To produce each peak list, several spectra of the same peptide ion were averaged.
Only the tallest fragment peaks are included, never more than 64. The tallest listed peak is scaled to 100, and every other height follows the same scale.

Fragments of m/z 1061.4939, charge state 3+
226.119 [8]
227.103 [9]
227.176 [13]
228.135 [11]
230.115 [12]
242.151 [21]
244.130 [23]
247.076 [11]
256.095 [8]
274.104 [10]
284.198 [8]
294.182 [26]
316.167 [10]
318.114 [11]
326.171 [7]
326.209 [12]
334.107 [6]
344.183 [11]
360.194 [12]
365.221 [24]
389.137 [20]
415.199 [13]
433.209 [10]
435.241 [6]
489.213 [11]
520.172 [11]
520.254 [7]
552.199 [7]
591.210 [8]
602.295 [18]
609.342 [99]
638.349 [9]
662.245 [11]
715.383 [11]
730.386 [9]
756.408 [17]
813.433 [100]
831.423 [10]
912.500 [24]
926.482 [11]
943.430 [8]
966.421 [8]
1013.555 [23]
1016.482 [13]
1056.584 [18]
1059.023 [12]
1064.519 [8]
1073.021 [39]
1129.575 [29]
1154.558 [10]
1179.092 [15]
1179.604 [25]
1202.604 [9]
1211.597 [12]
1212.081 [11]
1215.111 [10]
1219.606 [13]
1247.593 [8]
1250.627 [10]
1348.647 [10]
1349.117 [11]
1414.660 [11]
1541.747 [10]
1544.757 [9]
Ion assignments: y7 at 813.433; y5 at 609.342; y2 at 294.182; y8 at 912.500; y3 at 365.221; y9 at 1013.555; int VAA at 242.151; b6 at 602.295; y6 at 756.408; b5 at 489.213; b7 at 715.383; int AMD at 318.114; int PFA at 316.167; b12 at 1202.604; int IVA at 284.198
Candidate sequences: {"PGGYNLIVAAMDIADYPC[Glutathione]TVGFPFAFK": "90%"}
Mods: glutathionylation on C18
Theoretical neutral mass: 3181.4599 Da
Order not fixed by the main ion series: P1-N5, V8-D12, I13-C18, P23-F24, F26-K27

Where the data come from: The sample material stems from Escherichia coli. Fragmentation mode: HCD.